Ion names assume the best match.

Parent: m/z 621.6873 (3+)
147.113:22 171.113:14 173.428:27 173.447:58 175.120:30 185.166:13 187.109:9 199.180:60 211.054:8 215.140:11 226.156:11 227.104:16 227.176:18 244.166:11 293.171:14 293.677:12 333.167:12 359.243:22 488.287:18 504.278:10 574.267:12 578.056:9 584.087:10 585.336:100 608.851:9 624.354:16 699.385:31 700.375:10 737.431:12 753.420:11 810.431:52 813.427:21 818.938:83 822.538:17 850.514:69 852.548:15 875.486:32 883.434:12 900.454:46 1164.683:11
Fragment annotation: 175.120: y1 | 359.243: y3 | 488.287: y4 | 585.336: y5 | 293.171: y5++ | 699.385: y6 | 813.427: y7 | 900.454: y8 | 818.938: y14++ | 875.486: y15++ | 227.176: b2 | 850.514: b7 | 1164.683: b10 | 883.434: y8-NH3 | 810.431: y14-NH3++ | 199.180: a2 | 227.104: internal PE
Possible sequences: {"IILRPQEISNNPEIAR": "99%"}
Mods: none
Mass error: +1.4 ppm
Share of listed intensity explained: 65%
Backbone bonds with an ion: 10 of 15
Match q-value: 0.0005
Protein match: Succinyl-CoA:coenzyme A transferase (cat1, Q185L6)
Organism: Clostridioides difficile
Measured neutral mass: 1862.040 Da
Order not shown by the fragments: L3-E7, I14-A15

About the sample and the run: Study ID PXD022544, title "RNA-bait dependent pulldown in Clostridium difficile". This one is from Clostridioides difficile 630. RNA-binding proteins of Clostridium difficile strain 630 were captured from cell lysate with biotinylated bait RNAs on streptavidin beads and identified by mass spectrometry. Experimental condition: strain: 630; material: cell lysate; extract: RNA-bait pull-down eluate (streptavidin beads). The proteins had been digested by trypsin. Measured on Orbitrap Fusion (HCD).